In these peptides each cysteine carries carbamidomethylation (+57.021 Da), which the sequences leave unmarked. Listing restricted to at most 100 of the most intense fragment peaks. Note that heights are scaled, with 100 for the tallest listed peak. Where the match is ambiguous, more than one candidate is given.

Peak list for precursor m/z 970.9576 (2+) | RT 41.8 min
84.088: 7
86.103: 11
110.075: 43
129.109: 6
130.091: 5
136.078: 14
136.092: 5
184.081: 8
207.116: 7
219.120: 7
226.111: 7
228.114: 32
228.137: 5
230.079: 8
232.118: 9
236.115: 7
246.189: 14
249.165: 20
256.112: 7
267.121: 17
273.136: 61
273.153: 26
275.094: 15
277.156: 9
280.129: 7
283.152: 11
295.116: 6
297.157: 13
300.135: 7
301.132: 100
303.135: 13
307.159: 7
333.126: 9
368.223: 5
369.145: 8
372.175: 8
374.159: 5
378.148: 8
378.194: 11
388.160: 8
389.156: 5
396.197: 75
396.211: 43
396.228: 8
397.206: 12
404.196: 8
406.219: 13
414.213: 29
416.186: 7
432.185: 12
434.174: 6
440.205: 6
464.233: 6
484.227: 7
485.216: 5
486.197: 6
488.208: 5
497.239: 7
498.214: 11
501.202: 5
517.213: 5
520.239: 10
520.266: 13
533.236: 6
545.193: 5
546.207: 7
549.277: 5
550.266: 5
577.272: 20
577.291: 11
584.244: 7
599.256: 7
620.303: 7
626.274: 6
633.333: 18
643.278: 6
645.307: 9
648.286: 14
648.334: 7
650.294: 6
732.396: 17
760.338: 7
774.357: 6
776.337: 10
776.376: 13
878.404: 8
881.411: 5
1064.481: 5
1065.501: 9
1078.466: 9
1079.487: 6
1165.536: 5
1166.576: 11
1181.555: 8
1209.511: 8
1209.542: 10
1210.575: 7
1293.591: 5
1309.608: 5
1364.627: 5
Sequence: HYLYAQTSNMVINCVK - 99%
Precursor mass error: -14.3 ppm; Matched intensity: 47%; Backbone bonds with an ion: 12 of 15; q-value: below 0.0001; From protein: Urease accessory protein UreF (ureF, Q09065); Precursor neutral mass: 1939.901 Da; Residues the ladder does not order: H1-Y2, S8-N9, V15-K16
Annotated peaks: 246.19: y2; 406.22: y3; 520.27: y4; 633.33: y5; 732.40: y6; 1064.48: y9; 1165.54: y10; 1293.59: y11; 1364.63: y12; 301.13: b2; 414.21: b3; 577.27: b4; 648.33: b5; 776.38: b6; 1078.47: b9; 1209.54: b10; 130.09: y1-NH3; 396.20: b3-H2O; 110.08: a1; 273.14: a2; 549.28: a4; 228.14: internal IN; 277.16: internal YL; 333.13: internal SNM; 388.16: internal INC; 432.19: internal SNMV; 434.17: internal TSNM; 136.08: Imm-Y; 397.21: b3-H2O iso1; 1079.49: b9 iso1

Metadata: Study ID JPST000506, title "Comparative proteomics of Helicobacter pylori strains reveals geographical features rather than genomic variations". Experimental condition: organism: Helicobacter pylori. The protease here was trypsin.